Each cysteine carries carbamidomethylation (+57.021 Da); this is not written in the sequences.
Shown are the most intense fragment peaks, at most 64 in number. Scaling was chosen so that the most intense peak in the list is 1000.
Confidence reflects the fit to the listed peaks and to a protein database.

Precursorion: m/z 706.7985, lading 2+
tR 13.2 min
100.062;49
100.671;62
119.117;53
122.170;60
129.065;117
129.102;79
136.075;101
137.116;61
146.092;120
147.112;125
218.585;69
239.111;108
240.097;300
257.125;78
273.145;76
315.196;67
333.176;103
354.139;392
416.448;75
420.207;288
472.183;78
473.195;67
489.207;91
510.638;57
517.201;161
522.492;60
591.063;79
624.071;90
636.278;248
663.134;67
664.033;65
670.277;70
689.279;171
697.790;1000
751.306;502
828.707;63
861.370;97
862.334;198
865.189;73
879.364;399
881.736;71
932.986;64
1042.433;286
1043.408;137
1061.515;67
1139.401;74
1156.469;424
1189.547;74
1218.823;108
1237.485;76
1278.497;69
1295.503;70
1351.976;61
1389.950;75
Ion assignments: 147.11 is y1 +K | 333.18 is y3 +GE | 420.21 is y4 +S | 636.28 is y6 +SE | 751.31 is y7 +N[Deamidated] | 879.36 is y8 +Q | 1042.43 is y9 +Y | 1156.47 is y10 +N | 257.13 is b2 +QQ | 129.10 is y1-H2O | 862.33 is y8-NH3 | 239.11 is b2-H2O | 240.10 is b2-NH3 | 354.14 is b3-NH3 | 517.20 is b4-NH3 | 697.79 is precursor-H2O 2+ | 136.08 is Y immonium
Proposed sequence: QQNYQN[Deamidated]SESGEK, probability 99%
PTMs: deamidation on N6; Chemical formula: C56H85N17O26; Precursor mass error: -1.9 ppm; Matched intensity: 62%; Protein match: Y-box-binding protein 1 (YBX1, P67809); Observed mass: 1411.582 Da; Order not shown by the fragments: S7-E8, G10-E11

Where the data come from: Taxon: Homo sapiens. Fragment ions were generated by HCD.